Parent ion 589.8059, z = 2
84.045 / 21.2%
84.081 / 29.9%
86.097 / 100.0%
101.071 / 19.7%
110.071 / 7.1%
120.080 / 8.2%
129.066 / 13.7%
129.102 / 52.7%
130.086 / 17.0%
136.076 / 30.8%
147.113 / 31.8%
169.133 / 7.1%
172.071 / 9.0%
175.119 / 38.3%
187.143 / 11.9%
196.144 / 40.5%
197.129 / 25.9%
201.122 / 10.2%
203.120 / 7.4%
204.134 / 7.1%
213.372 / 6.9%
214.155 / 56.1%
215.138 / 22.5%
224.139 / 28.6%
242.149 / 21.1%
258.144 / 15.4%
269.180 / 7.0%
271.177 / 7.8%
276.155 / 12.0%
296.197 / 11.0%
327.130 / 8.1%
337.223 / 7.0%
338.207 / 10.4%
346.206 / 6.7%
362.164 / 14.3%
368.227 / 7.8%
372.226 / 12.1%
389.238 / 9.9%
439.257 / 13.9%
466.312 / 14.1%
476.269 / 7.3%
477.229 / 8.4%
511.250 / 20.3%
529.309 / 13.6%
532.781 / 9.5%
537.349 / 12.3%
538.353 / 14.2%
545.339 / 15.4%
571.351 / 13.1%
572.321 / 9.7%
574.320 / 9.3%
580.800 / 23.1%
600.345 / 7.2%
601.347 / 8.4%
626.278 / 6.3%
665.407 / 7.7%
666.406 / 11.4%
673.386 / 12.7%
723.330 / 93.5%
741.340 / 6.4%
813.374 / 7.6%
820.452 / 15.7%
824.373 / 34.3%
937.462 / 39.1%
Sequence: QIITPDNSYK
Match probability: 99%
Elemental formula: C52H83N13O18
Monoisotopic mass: 1177.5979 Da
Intensity explained: 61%
Precursor neutral mass: 1177.597 Da
Residues the ladder does not order: Q1-I2, N7-Y9
Peak assignments:
84.045 / 21.2% = immonium Q-NH3
84.081 / 29.9% = immonium K-NH3
86.097 / 100.0% = immonium L/I
101.071 / 19.7% = a1
110.071 / 7.1% = n/a
120.080 / 8.2% = n/a
129.066 / 13.7% = n/a
129.102 / 52.7% = y1-H2O
130.086 / 17.0% = y1-NH3
136.076 / 30.8% = immonium Y
147.113 / 31.8% = y1
169.133 / 7.1% = n/a
172.071 / 9.0% = n/a
175.119 / 38.3% = n/a
187.143 / 11.9% = internal IT-CO
196.144 / 40.5% = n/a
197.129 / 25.9% = internal IT-H2O
201.122 / 10.2% = n/a
203.120 / 7.4% = n/a
204.134 / 7.1% = n/a
213.372 / 6.9% = n/a
214.155 / 56.1% = a2
215.138 / 22.5% = internal IT
224.139 / 28.6% = b2-H2O
242.149 / 21.1% = b2
258.144 / 15.4% = n/a
269.180 / 7.0% = n/a
271.177 / 7.8% = n/a
276.155 / 12.0% = n/a
296.197 / 11.0% = n/a
327.130 / 8.1% = internal PDN
337.223 / 7.0% = b3-H2O
338.207 / 10.4% = b3-NH3
346.206 / 6.7% = n/a
362.164 / 14.3% = n/a
368.227 / 7.8% = n/a
372.226 / 12.1% = n/a
389.238 / 9.9% = n/a
439.257 / 13.9% = b4-NH3
466.312 / 14.1% = n/a
476.269 / 7.3% = n/a
477.229 / 8.4% = n/a
511.250 / 20.3% = y4
529.309 / 13.6% = n/a
532.781 / 9.5% = n/a
537.349 / 12.3% = n/a
538.353 / 14.2% = n/a
545.339 / 15.4% = n/a
571.351 / 13.1% = n/a
572.321 / 9.7% = n/a
574.320 / 9.3% = n/a
580.800 / 23.1% = precursor-H2O 2+
600.345 / 7.2% = n/a
601.347 / 8.4% = n/a
626.278 / 6.3% = y5
665.407 / 7.7% = n/a
666.406 / 11.4% = n/a
673.386 / 12.7% = n/a
723.330 / 93.5% = y6
741.340 / 6.4% = n/a
813.374 / 7.6% = n/a
820.452 / 15.7% = n/a
824.373 / 34.3% = y7
937.462 / 39.1% = y8

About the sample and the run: Source organism: Maribacter sp. MAR_2009_72. Recorded for this sample: strain: MAR_2009_72 (DSM 29384); material: cells; medium: HaHa_100V with 0.3 g/L casamino acids; treatment: galactose; dose: 2 g/L; time: harvest at OD600 0.25. enzyme=trypsin. MS/MS on Q Exactive HF, fragmentation by HCD.